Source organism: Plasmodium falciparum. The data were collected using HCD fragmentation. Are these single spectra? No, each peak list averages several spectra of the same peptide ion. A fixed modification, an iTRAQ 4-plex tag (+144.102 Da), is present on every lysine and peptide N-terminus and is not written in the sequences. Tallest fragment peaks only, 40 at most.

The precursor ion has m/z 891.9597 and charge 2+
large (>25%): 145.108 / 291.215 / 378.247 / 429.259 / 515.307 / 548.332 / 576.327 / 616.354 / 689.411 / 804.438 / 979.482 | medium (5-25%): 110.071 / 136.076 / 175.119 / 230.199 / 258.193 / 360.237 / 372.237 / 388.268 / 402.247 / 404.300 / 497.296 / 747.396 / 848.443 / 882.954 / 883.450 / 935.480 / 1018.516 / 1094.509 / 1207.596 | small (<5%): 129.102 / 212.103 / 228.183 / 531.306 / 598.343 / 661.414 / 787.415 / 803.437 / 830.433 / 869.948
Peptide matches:
#1 INGFLDMTMTHSK: 99%
Monoisotopic mass: 1781.9048 Da | Explained intensity: 92% | Cleavages seen: 12 of 12
Fragment assignments: 110.071 = immonium H; 145.108 = intact tag; 230.199 = a1; 258.193 = b1; 291.215 = y1; 360.237 = y2-H2O; 372.237 = b2; 378.247 = y2; 429.259 = b3; 497.296 = y3-H2O; 515.307 = y3; 548.332 = a4; 576.327 = b4; 598.343 = y4-H2O; 616.354 = y4; 661.414 = a5; 689.411 = b5; 747.396 = y5; 787.415 = b6-NH3; 804.438 = b6; 830.433 = y6-H2O; 848.443 = y6; 882.954 = precursor-H2O++; 883.450 = precursor-NH3++; 935.480 = b7; 979.482 = y7; 1018.516 = b8-H2O; 1094.509 = y8; 1207.596 = y9